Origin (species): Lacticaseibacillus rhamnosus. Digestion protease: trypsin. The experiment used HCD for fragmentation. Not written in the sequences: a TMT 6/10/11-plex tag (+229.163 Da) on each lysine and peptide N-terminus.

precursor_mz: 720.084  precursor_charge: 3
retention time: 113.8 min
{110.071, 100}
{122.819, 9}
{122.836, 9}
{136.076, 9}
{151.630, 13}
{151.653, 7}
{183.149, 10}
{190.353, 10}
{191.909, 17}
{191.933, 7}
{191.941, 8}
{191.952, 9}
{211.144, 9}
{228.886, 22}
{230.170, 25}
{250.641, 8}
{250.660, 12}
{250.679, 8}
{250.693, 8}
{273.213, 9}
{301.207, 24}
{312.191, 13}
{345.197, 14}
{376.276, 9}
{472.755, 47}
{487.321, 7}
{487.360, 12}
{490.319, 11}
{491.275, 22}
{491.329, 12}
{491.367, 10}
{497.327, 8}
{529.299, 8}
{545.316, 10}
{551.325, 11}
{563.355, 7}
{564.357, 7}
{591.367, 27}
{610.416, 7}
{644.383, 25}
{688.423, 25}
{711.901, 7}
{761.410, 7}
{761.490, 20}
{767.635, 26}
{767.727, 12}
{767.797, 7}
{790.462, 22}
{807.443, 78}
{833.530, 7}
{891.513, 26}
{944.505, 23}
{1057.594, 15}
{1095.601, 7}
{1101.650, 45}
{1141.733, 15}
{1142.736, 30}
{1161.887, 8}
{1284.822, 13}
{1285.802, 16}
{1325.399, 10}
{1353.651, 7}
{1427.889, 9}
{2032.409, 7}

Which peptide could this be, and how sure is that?
1. LSDVYHLPLTAQTNK | 99%

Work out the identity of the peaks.
110.071 → imm(H)
136.076 → imm(Y)
183.149 → internal LP-CO
211.144 → internal LP
230.170 → intact tag
312.191 → internal PLT
376.276 → y1
472.755 → b6^2
490.319 → y2
529.299 → b7^2
545.316 → b3
551.325 → y8^2
591.367 → y3
644.383 → b4
790.462 → y5
807.443 → b5
891.513 → y6
944.505 → b6
1057.594 → b7
1101.650 → y8

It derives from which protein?
Fumarate hydratase class II (fumC, A0A1Z1XG27), residues 251 to 265.

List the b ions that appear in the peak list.
b3, b4, b5, b6 and b7.

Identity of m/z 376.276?
At m/z 376.276: y1, corresponding to the last residue (K), charge 1+.

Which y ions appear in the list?
y1, y2, y3, y5, y6 and y8.